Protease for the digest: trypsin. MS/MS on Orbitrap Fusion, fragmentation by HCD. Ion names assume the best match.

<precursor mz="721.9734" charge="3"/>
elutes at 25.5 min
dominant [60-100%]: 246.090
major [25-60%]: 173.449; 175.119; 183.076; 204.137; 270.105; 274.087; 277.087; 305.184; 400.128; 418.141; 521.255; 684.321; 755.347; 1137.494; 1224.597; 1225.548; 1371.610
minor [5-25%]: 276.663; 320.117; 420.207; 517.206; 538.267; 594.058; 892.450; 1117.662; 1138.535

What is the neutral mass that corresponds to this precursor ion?
Take the m/z, subtract 1.00728, multiply what remains by 3, and you get 2162.898 Da.

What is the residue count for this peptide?
Number of residues: 20.

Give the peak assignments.
204.137 -> y(2) +GK; 305.184 -> y(3) +T; 420.207 -> y(4) +D; 521.255 -> y(5) +T; 684.321 -> y(6) +Y; 755.347 -> y(7) +A; 1371.610 -> y(13); 274.087 -> b(2) +(+26.02)-SC(+57.02); 418.141 -> b(4) +SG; 517.206 -> b(5) +V; 400.128 -> b(4)-H2O; 246.090 -> a(2); 277.087 -> internal M(+15.99)E

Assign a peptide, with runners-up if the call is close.
(+26.02)-SC(+57.02)SGVM(+15.99)EFSTSGHAYTDTGK (0.85)

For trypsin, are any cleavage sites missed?
No site was missed.

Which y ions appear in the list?
y2, y3, y4, y5, y6, y7 and y13.

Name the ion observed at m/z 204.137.
The ion y(2) accounts for m/z 204.137: the last 2 residues (GK), charge 1+.

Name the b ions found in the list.
b2, b4 and b5.